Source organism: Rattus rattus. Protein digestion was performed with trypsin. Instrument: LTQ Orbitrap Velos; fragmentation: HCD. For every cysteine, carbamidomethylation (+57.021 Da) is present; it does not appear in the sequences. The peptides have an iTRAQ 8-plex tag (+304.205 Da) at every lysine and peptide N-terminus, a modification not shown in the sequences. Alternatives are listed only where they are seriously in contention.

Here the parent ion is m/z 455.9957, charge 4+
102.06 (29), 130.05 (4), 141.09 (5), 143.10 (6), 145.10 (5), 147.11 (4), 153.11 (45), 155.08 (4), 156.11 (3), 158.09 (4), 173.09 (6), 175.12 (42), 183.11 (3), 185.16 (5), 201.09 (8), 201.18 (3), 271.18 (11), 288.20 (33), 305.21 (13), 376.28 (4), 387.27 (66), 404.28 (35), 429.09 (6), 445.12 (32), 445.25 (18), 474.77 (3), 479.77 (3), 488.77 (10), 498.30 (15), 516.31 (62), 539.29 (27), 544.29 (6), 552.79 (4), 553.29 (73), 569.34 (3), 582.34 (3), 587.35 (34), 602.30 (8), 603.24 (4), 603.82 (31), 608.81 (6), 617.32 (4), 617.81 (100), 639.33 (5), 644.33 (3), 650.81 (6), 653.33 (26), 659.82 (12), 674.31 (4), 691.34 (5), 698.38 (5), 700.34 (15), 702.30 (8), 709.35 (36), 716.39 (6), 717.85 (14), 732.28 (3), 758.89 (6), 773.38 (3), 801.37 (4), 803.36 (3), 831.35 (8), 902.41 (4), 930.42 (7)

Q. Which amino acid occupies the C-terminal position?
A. Arginine, symbol R.

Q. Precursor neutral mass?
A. A neutral mass of 1819.954 Da follows from (m/z − 1.00728) × 4.

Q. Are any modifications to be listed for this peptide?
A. No modification to report.

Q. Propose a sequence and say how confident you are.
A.
- VVDRDSEEAEVIR (confidence 99%)

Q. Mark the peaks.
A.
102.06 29 immonium E
130.05 4 ?
141.09 5 ?
143.10 6 ?
145.10 5 ?
147.11 4 ?
153.11 45 ?
155.08 4 ?
156.11 3 ?
158.09 4 y1-NH3+
173.09 6 EA-CO internal
175.12 42 y1+
183.11 3 ?
185.16 5 ?
201.09 8 EA internal
201.18 3 ?
271.18 11 y2-NH3+
288.20 33 y2+
305.21 13 cleaved tag
376.28 4 a1+
387.27 66 y3+
404.28 35 b1+
429.09 6 ?
445.12 32 ?
445.25 18 b5++
474.77 3 ?
479.77 3 b6-H2O++
488.77 10 b6++
498.30 15 y4-H2O+
516.31 62 y4+
539.29 27 ?
544.29 6 b7-H2O++
552.79 4 ?
553.29 73 b7++
569.34 3 y5-H2O+
582.34 3 ?
587.35 34 y5+
602.30 8 y10++
603.24 4 ?
603.82 31 ?
608.81 6 b8-H2O++
617.32 4 ?
617.81 100 b8++
639.33 5 ?
644.33 3 b9-H2O++
650.81 6 y11-H2O++
653.33 26 b9++
659.82 12 y11++
674.31 4 ?
691.34 5 ?
698.38 5 y6-H2O+
700.34 15 y12-H2O++
702.30 8 ?
709.35 36 y12++
716.39 6 y6+
717.85 14 b10++
732.28 3 ?
758.89 6 ?
773.38 3 ?
801.37 4 ?
803.36 3 ?
831.35 8 ?
902.41 4 ?
930.42 7 ?

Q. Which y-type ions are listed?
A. y1, y2, y3, y4, y5, y6, y10, y11 and y12.

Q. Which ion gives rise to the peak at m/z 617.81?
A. m/z 617.81 is assigned as b8++, that is, the first 8 residues (VVDRDSEE), charge 2+.

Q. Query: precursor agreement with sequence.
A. Using the theoretical m/z of 455.9968, one obtains an error of -2.5 ppm.

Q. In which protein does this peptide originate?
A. Poly [ADP-ribose] polymerase 1 (Parp1, P27008, Rattus norvegicus), residues 803 to 815.